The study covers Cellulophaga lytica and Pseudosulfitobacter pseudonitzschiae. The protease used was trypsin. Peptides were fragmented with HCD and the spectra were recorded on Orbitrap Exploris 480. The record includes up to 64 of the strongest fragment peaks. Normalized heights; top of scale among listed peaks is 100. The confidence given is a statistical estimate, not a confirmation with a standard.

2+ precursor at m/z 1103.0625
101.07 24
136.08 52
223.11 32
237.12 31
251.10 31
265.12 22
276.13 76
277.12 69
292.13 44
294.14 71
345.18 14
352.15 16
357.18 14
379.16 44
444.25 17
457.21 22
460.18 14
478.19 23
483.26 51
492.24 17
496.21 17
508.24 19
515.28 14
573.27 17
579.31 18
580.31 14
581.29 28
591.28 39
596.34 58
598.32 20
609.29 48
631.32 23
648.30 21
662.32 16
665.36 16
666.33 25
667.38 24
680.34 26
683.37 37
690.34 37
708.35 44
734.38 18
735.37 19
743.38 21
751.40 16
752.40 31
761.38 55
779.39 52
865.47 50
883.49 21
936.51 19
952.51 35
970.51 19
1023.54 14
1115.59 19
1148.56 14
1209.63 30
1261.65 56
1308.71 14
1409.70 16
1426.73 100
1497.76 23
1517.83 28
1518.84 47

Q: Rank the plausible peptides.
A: TYSSGIVAPGTNLISSISYQF - high, 99%

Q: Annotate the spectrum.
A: y2 = 294.14 | y3 = 457.21 | y13 = 1426.73 | y14 = 1497.76 | b2 = 265.12 | b3 = 352.15 | b5 = 496.21 | b6 = 609.29 | b7 = 708.35 | b8 = 779.39 | b12 = 1148.56 | b13 = 1261.65 | y2-H2O = 276.13 | y2-NH3 = 277.12 | y13-NH3 = 1409.70 | b5-H2O = 478.19 | b6-H2O = 591.28 | b7-H2O = 690.34 | b8-H2O = 761.38 | a2 = 237.12 | a6 = 581.29 | a8 = 751.40 | internal YS-CO = 223.11 | internal YS = 251.10 | internal YQ = 292.13 | internal SSGI = 345.18 | internal SYQ = 379.16 | internal PGTNL = 483.26 | internal ISYQ = 492.24 | internal PGTNLI = 596.34 | imm(Q) = 101.07 | imm(Y) = 136.08